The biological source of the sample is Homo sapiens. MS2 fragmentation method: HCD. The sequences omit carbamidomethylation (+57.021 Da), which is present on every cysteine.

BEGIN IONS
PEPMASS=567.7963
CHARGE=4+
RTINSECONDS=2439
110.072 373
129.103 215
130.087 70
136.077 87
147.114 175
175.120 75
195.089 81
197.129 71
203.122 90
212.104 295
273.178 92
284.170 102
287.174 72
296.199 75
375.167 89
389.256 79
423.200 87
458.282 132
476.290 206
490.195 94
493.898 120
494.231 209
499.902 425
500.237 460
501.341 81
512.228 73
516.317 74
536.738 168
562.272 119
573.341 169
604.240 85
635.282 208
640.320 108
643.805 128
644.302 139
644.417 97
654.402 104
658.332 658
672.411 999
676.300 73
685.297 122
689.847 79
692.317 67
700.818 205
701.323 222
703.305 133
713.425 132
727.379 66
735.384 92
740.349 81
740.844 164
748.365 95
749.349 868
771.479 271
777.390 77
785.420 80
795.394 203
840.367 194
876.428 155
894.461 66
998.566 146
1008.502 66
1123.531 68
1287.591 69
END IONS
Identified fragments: y1 +K at 147.114, y2 +H at 284.170, y5 +PNY at 658.332, y6 +H at 795.394, y7 +V at 894.461, y8 +N at 1008.502, y9 +D at 1123.531, y9++ at 562.272, y10++ +Y at 643.805, y11++ +N at 700.818, y12++ +P at 749.349, y12+++ at 499.902, b3 +KFL at 389.256, b4 +S at 476.290, b5 +P at 573.341, b5++ at 287.174, b6 +V at 672.411, b7 +V at 771.479, y1-H2O at 129.103, y1-NH3 at 130.087, y10-NH3++ at 635.282, y11-NH3++ at 692.317, y12-H2O++ at 740.349, y12-NH3++ at 740.844, b4-H2O at 458.282, b6-H2O at 654.402, a6 at 644.417, int. PV at 197.129, int. PN at 212.104, int. PVV at 296.199, int. PNY at 375.167, int. PNYD at 490.195, int. HPNY at 512.228, int. PNYDN at 604.240, int. PNYDNV at 703.305, imm(H) at 110.072, imm(Y) at 136.077, y12+++ iso1 at 500.237, y10++ iso1 at 644.302, y11++ iso1 at 701.323
Best hit: KFLSPVVPNYDNVHPNYHK, probability 0.99
Theoretical neutral mass: 2267.1487 Da; Explained intensity: 76%; Neutral mass: 2267.156 Da; Order not fixed by the main ion series: K1-L3, P15-Y17